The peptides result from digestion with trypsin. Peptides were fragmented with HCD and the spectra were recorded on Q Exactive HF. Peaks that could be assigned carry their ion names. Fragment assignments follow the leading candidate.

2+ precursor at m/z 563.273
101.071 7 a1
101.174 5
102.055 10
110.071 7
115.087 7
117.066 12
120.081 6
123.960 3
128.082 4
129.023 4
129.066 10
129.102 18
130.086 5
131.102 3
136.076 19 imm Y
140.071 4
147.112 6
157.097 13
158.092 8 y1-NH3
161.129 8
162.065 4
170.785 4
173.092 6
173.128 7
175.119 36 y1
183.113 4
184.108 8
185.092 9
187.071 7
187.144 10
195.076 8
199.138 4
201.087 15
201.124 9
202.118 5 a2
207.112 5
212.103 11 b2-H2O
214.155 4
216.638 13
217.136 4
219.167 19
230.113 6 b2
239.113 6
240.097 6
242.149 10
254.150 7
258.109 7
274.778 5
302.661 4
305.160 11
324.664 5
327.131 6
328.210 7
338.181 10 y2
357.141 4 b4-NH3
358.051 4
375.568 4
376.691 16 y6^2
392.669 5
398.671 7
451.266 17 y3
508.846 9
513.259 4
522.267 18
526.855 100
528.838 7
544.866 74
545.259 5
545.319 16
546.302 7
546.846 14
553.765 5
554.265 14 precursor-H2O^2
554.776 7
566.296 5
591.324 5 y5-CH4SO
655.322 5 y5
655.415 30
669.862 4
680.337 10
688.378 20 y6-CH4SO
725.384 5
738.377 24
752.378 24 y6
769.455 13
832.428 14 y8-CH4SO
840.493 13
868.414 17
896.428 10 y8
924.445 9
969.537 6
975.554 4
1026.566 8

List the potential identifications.
  QTGSPGM[Oxidation]IYR (0.99)

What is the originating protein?
Isoform 2 of Voltage-gated potassium channel subunit beta-2 (KCNAB2, Q13303-2), residues 17 to 26.

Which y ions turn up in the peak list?
y1, y2, y3, y5, y6 and y8.

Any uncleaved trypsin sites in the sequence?
Missed cleavages: none.